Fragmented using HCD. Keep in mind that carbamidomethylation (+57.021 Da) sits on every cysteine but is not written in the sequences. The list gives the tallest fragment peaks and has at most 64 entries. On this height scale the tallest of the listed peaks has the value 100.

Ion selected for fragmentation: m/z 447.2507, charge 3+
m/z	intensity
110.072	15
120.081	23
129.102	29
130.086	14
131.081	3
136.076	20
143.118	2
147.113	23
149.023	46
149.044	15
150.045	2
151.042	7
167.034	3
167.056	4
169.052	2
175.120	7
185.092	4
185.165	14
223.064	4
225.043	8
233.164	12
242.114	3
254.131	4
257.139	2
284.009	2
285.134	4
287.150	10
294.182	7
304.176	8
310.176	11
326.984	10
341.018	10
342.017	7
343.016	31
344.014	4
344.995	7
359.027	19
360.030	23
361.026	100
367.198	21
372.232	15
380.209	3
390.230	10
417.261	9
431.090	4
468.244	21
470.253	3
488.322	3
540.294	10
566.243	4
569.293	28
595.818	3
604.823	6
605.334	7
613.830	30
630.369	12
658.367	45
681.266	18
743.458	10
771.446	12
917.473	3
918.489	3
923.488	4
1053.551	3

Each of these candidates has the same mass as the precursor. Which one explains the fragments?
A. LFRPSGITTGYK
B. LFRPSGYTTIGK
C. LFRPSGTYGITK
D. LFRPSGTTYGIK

LFRPSGITTGYK (A).

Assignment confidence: near certain
Interpreted peaks:
  147.113 y1
  310.176 y2
  367.198 y3
  468.244 y4
  569.293 y5
  923.488 y9
  540.294 y10^2+
  613.830 y11^2+
  417.261 b3
  658.367 b6
  771.446 b7
  129.102 y1-H2O
  130.086 y1-NH3
  604.823 y11-H2O^2+
  233.164 a2
  630.369 a6
  743.458 a7
  242.114 int PSG
  120.081 immonium F
  136.076 immonium Y